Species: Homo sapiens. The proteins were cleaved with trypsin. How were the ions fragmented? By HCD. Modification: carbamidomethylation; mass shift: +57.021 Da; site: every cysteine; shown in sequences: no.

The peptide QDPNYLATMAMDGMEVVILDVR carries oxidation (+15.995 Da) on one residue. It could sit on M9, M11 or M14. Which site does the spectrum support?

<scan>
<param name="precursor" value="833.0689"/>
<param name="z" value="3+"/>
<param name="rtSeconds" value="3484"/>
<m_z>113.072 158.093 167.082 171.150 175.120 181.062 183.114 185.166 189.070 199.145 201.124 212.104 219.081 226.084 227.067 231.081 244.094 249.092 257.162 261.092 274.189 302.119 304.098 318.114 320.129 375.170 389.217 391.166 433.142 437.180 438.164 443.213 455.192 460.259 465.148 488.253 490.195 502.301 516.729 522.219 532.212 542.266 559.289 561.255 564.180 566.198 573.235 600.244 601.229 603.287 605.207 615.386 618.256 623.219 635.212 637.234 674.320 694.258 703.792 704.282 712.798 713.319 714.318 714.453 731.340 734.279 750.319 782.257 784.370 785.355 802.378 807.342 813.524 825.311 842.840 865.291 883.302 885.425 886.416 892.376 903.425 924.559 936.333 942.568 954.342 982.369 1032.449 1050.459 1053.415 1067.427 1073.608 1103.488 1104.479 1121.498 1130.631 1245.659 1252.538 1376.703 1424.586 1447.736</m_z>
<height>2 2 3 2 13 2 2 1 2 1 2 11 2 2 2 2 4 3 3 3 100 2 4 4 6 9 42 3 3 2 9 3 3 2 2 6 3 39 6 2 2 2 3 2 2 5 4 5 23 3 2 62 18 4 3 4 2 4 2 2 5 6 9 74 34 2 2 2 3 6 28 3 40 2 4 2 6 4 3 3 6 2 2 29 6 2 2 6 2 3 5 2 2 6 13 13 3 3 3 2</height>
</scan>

Site = M9; peptide = QDPNYLATM[Oxidation]AMDGMEVVILDVR. M9, not M11, is consistent with b9 at 1050.459, b10 at 1121.498 and y12 at 1376.703. b9 at 1050.459, y10 at 1130.631 and y11 at 1245.659 can be explained by M9 but not by M14.

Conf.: 0.99
Peak assignments: 274.189 -> y2; 714.453 -> y6; 615.386 -> y5; 389.217 -> y3; 813.524 -> y7; 502.301 -> y4; 731.340 -> b6; 942.568 -> y8; 802.378 -> b7; 601.229 -> b5-17; 618.256 -> b5; 175.120 -> y1; 1245.659 -> y11; 1130.631 -> y10; 212.104 -> internal-PN; 438.164 -> b4-17; 375.170 -> internal-PNY; 714.318 -> b6-17; 1050.459 -> b9; 785.355 -> b7-17; 1121.498 -> b10; 903.425 -> b8; 320.129 -> internal-ATM[Oxidation]; 488.253 -> internal-PNYL; 600.244 -> b5-18; 1073.608 -> y9; 304.098 -> internal-MDG; 244.094 -> b2; 318.114 -> internal-AMD; 261.092 -> internal-ME; 455.192 -> b4; 559.289 -> internal-PNYLA; 433.142 -> internal-DGME; 249.092 -> internal-TM[Oxidation]; 784.370 -> b7-18; 490.195 -> internal-DPNY; 1376.703 -> y12; 391.166 -> internal-ATM[Oxidation]A; 257.162 -> y2-17; 1424.586 -> b13; 1252.538 -> b11; 231.081 -> internal-TM[Oxidation]-18; 1032.449 -> b9-18; 1447.736 -> y13; 465.148 -> internal-M[Oxidation]AMD; 219.081 -> internal-M[Oxidation]A; 1104.479 -> b10-17; 226.084 -> b2-18; 302.119 -> internal-ATM[Oxidation]-18; 158.093 -> y1-17; 189.070 -> internal-GM; 227.067 -> b2-17; 437.180 -> b4-18; 171.150 -> internal-VV-28; 924.559 -> y8-18; 1103.488 -> b10-18; 199.145 -> internal-VV